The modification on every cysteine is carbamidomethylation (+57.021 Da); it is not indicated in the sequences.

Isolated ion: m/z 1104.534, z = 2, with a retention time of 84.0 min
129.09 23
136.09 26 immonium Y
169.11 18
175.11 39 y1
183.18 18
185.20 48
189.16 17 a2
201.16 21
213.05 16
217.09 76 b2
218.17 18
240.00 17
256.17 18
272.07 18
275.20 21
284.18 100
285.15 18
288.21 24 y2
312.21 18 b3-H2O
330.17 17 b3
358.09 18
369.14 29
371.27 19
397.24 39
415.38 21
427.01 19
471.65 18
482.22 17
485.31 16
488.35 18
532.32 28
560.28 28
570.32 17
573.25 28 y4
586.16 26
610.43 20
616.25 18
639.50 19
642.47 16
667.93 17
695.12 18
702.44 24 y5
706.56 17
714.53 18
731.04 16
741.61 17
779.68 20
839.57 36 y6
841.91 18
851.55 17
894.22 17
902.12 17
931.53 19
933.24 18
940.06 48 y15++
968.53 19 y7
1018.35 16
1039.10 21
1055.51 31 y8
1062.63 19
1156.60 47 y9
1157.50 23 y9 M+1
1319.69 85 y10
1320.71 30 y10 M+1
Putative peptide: SEIPADLYYTSEHEWVLR (0.99)
PTMs: none
Chemical formula: C101H146N24O32
Share of listed intensity explained: 37%
Cleavages seen: 11 of 17
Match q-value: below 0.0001
Protein match: Glycine cleavage system H protein (gcvH, A0QYG3)
Residues: 2-19
Taxon: Mycolicibacterium smegmatis
Precursor neutral mass: 2207.053 Da

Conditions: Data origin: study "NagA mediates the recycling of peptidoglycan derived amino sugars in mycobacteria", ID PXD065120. Sampled organism(s): Mycolicibacterium smegmatis. Sample conditions: material: whole cells; medium: Middlebrook 7H9; time: mid-exponential phase (OD600 0.8); genotype: wild type. Protein digestion was performed with trypsin. The spectra were recorded on Orbitrap Fusion. Fragments were measured at unit resolution, so match them within 0.5 m/z.